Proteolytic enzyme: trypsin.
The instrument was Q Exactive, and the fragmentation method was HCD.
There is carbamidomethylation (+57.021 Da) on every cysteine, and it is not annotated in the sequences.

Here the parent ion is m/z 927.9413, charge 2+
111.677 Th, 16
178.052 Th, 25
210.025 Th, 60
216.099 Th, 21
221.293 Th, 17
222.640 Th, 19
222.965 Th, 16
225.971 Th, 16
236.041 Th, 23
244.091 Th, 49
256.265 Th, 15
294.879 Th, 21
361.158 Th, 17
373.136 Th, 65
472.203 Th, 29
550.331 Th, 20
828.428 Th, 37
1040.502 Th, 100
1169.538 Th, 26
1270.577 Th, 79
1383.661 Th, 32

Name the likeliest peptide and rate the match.
NEEVITEPDYDLYVR
ID confidence: very high

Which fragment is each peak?
216.099 is a2 | 244.091 is b2 | 373.136 is b3 | 472.203 is b4 | 550.331 is y4 | 828.428 is y6 | 1040.502 is y8 | 1169.538 is y9 | 1270.577 is y10 | 1383.661 is y11

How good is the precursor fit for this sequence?
Referenced to the computed m/z of 927.9414, the error is -0.1 ppm.

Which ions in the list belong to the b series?
b2, b3 and b4.

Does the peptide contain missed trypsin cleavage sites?
None present.